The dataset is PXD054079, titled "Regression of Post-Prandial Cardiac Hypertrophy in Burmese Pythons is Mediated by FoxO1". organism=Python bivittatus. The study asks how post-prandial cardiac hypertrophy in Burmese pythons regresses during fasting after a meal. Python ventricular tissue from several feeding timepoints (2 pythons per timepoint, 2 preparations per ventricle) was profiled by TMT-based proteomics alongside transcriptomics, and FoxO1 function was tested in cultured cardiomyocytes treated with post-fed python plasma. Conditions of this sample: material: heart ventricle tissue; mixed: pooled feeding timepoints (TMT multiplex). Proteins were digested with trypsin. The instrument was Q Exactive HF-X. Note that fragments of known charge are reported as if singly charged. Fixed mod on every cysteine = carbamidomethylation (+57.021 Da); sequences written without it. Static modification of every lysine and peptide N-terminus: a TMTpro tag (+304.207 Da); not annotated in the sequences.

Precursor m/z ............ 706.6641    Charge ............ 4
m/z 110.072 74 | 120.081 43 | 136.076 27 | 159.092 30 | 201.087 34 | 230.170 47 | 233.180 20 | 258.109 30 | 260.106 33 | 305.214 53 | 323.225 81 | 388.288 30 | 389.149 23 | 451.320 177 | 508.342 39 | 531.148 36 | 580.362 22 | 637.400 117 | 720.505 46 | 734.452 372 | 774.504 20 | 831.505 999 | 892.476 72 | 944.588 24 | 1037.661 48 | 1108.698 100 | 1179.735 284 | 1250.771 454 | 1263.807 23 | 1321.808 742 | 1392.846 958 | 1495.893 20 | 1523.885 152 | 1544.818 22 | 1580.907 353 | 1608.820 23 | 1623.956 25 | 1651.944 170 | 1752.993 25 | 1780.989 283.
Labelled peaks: 159.092 -> imm W, 201.087 -> AE internal, 258.109 -> GAE internal, 260.106 -> AMG internal, 305.214 -> cleaved tag, 389.149 -> MGAE internal, 451.320 -> y1+, 637.400 -> y2+, 734.452 -> y3+, 831.505 -> y4+, 944.588 -> y5+, 1037.661 -> b4+, 1108.698 -> b5+, 1179.735 -> b6+, 1250.771 -> b7+, 1321.808 -> b8+, 1392.846 -> b9+, 1495.893 -> a10+, 1523.885 -> b10+, 1580.907 -> b11+, 1623.956 -> a12+, 1651.944 -> b12+, 1752.993 -> a13+, 1780.989 -> b13+
Peptide candidates:
1. KTQAAAAAAMGAEVLPPWK | firm, 99%
Modified residues: only the fixed ones
Chemical formula: C110[13C]21H214N26[15N]6O33S
Theoretical neutral mass: 2822.6298 Da
Precursor error: -0.9 ppm
Explained intensity: 90%
Cleavages seen: 15 of 18
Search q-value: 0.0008
From protein: Titin (TTN, A0A9F5I8Y1)
Position in protein: 335-353
Precursor neutral mass: 2822.627 Da
Order taken from the database: K1-A4